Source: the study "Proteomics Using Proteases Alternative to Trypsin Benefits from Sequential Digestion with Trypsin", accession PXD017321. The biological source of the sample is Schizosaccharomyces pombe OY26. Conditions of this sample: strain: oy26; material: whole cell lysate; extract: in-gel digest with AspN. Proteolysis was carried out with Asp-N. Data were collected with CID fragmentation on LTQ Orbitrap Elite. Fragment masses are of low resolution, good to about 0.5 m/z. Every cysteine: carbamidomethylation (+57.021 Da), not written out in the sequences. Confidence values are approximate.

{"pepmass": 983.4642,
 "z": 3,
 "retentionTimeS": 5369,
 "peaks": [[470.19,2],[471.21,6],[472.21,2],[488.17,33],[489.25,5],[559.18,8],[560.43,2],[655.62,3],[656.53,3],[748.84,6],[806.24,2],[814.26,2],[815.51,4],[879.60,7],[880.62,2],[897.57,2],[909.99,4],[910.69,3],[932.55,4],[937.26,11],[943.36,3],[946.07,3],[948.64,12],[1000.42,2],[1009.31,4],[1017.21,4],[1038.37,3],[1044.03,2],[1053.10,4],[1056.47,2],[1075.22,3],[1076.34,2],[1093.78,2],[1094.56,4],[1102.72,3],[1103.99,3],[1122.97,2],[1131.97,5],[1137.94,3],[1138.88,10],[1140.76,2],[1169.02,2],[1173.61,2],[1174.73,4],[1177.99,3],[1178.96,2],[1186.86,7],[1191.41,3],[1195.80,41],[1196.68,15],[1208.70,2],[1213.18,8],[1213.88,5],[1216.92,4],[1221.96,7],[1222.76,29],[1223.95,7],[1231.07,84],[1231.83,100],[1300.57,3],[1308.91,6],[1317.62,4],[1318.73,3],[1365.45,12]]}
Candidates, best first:
1) DAKPSSIDQLRVWNFDGSSTGQAPGNNS 99%
Chemical formula: C124H190N38O46
Calculated mass: 2947.3696 Da
Intensity explained: 41%
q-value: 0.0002
Precursor neutral mass: 2947.371 Da
Fragment assignments:
ion	m/z
y5-H2O	470.19
y5	488.17
y5 13C	489.25
y6	559.18
b8	814.26
b15(2+)	879.60
b16(2+)	937.26
b27(3+)	948.64
y13	1191.41
b22(2+)	1195.80
b23(2+)	1231.07
y25(2+)	1317.62
b26(2+)	1365.45